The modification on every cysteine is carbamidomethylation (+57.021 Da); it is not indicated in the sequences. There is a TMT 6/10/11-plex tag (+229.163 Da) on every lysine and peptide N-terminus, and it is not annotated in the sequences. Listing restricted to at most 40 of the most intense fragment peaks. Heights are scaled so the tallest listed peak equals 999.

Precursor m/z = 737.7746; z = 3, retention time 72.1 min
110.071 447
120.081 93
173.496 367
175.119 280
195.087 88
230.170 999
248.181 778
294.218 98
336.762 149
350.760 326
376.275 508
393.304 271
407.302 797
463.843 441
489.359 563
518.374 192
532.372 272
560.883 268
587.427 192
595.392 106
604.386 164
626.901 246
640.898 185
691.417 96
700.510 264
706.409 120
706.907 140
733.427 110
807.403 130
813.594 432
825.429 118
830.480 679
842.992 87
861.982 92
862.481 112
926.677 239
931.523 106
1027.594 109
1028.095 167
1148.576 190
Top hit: KLIIHGCTPEDIK, probability 99%
Modifications: only the fixed ones | Theoretical neutral mass: 2210.3065 Da | Mass error: -2.1 ppm | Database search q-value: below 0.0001
Marked peaks: {"110.071": "immonium H", "195.087": "int(HG)", "230.170": "whole tag", "294.218": "b(1)(2+)", "350.760": "b(2)(2+)", "376.275": "y(1)", "407.302": "b(3)(2+)", "463.843": "b(4)(2+)", "489.359": "y(2)", "532.372": "b(5)(2+)", "560.883": "b(6)(2+)", "587.427": "b(1)", "604.386": "y(3)", "640.898": "b(7)(2+)", "691.417": "b(8)(2+)", "700.510": "b(2)", "733.427": "y(4)", "813.594": "b(3)", "830.480": "y(5)", "861.982": "b(11)(2+)", "862.481": "b(11)(2+)+i", "926.677": "b(4)", "931.523": "y(6)", "1148.576": "y(8)"}

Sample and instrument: The origin of the sample is Sus scrofa domesticus. The digest was prepared with trypsin. The instrument was Orbitrap Fusion, and the fragmentation method was HCD.